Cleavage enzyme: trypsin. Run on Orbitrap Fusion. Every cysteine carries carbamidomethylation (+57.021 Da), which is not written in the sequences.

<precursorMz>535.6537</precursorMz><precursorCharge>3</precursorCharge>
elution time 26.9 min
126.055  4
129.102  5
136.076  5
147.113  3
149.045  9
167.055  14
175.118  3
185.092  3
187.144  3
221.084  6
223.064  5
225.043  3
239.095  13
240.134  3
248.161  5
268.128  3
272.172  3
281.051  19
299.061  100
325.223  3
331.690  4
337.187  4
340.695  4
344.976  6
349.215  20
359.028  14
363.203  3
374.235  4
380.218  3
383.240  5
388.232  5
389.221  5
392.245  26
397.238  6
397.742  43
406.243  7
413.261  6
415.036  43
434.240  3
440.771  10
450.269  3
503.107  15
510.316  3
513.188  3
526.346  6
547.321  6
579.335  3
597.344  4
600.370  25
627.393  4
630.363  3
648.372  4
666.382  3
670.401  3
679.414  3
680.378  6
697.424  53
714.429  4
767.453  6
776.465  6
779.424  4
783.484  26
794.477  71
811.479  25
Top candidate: RKQPSTLPPPAALTK, near certain
Modified residues: none | Molecular formula: C72H125N21O20 | Calculated mass: 1603.9410 Da | Explained intensity: 48% | Backbone bonds with an ion: 8 of 14 | Neutral mass: 1603.939 Da | Order not shown by the fragments: R1-Q3, T6-L7, P10-L13
What each peak is:
- 129.10: y1-H2O
- 147.11: y1
- 185.09: internal-PS
- 240.13: internal-PAA
- 248.16: y2
- 337.19: internal-PPAA
- 340.70: b6-H2O 2+
- 349.22: y7 2+
- 363.20: internal-PPPA
- 397.24: b7-H2O 2+
- 397.74: y8 2+
- 406.24: b7 2+
- 413.26: b3
- 434.24: internal-PPPAA
- 450.27: internal-PPAAL
- 510.32: b4
- 547.32: internal-PPPAAL
- 579.34: b5-H2O
- 597.34: b5
- 600.37: y6
- 670.40: b13-H2O 2+
- 680.38: b6-H2O
- 697.42: y7
- 776.47: y8-H2O
- 783.48: a7
- 794.48: y8
- 811.48: b7